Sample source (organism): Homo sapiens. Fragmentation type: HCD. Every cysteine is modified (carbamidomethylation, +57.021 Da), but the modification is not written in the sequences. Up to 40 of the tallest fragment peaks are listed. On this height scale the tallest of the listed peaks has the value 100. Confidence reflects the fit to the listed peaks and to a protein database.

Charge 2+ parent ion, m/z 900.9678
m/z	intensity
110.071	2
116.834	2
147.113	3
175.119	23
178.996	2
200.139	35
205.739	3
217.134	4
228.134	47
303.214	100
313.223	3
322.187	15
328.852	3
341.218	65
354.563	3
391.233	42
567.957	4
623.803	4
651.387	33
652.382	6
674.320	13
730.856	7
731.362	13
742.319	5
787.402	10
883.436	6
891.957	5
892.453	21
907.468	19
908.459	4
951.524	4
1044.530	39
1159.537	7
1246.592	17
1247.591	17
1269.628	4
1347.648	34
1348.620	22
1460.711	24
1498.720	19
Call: NLIITSDHGMTTVDKR, probability 99%
Chemical formula: C75H129N23O26S
Mass error: +0.6 ppm
Matched intensity: 70%
Cleavages seen: 8 of 15
Protein match: Ectonucleotide pyrophosphatase/phosphodiesterase family member 7 (ENPP7, Q6UWV6)
Taxon: Homo sapiens
Precursor neutral mass: 1799.921 Da
Explained peaks:
  110.071 immonium H
  175.119 y1
  200.139 a2
  228.134 b2
  303.214 y2
  313.223 a3
  341.218 b3
  623.803 y11 2+
  674.320 y12 2+
  730.856 y13 2+
  731.362 y13 2+ M+1
  787.402 y14 2+
  891.957 precursor-H2O 2+
  892.453 precursor-NH3 2+
  907.468 y8
  1044.530 y9
  1246.592 y11
  1247.591 y11 M+1
  1460.711 y13
  1498.720 b14